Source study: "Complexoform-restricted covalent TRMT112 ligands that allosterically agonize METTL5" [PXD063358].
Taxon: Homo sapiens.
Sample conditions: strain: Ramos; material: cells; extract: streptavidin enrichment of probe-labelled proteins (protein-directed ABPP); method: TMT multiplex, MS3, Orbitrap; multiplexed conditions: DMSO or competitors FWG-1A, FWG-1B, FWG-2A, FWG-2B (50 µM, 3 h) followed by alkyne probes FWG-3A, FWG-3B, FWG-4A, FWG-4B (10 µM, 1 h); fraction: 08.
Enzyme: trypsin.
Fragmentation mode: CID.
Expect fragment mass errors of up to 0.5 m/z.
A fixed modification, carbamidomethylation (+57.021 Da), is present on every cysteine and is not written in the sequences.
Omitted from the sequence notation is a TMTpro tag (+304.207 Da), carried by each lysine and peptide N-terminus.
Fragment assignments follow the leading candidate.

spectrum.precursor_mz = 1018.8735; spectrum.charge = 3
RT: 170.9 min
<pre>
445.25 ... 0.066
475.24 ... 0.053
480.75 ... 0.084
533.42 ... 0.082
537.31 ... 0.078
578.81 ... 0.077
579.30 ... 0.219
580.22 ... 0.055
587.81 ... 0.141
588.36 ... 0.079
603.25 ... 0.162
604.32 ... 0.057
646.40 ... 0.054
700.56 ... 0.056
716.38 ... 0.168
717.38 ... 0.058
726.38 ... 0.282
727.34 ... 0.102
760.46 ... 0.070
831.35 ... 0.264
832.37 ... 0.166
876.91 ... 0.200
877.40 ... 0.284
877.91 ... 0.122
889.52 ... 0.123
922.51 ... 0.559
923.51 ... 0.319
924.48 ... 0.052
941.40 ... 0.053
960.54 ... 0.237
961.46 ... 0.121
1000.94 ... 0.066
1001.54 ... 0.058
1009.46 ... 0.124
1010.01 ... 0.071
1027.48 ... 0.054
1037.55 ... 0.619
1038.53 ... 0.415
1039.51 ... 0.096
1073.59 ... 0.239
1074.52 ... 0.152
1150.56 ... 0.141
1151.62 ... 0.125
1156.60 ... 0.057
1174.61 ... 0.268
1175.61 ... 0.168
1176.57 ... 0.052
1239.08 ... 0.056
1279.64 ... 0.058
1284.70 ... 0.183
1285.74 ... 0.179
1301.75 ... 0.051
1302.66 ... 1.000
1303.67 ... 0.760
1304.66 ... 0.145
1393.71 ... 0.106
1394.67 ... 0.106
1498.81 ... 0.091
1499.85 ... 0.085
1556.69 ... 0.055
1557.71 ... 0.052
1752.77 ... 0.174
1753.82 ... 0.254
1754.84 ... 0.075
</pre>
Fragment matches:
579.30,y5
726.38,y6
922.51,y8
1037.55,y9
1150.56,y10
1393.71,y12
1556.69,y13
1752.77,y15
877.40,y15 2+
533.42,b2
646.40,b3
760.46,b4
889.52,b5
445.25,b5 2+
960.54,b6
480.75,b6 2+
1073.59,b7
537.31,b7 2+
1174.61,b8
587.81,b8 2+
1302.66,b9
1498.81,b11
831.35,b12 2+
1009.46,b15 2+
1239.08,b19 2+
1284.70,b9-H2O
1301.75,b21-H2O 2+
580.22,y5 iso1
727.34,y6 iso1
923.51,y8 iso1
961.46,b6 iso1
1038.53,y9 iso1
1074.52,b7 iso1
1151.62,y10 iso1
1175.61,b8 iso1
1285.74,b9-H2O iso1
1303.67,b9 iso1
1394.67,y12 iso1
1499.85,b11 iso1
1557.71,y13 iso1
Putative peptide: IDLNEALTQPVYDQIDPVFGSIFR
Posterior probability: 99%
Modifications: only the fixed ones | Elemental formula: C134[13C]7H217N31[15N]2O42 | Theoretical neutral mass: 3053.6034 Da | Error: -1.6 ppm | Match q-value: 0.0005 | From protein: Nuclear GTPase SLIP-GC (NUGGC, Q68CJ6) | Measured neutral mass: 3053.599 Da | Order not fixed by the main ion series: I1-D2, P10-V11, D13-Q14, P17-V18, G20-R24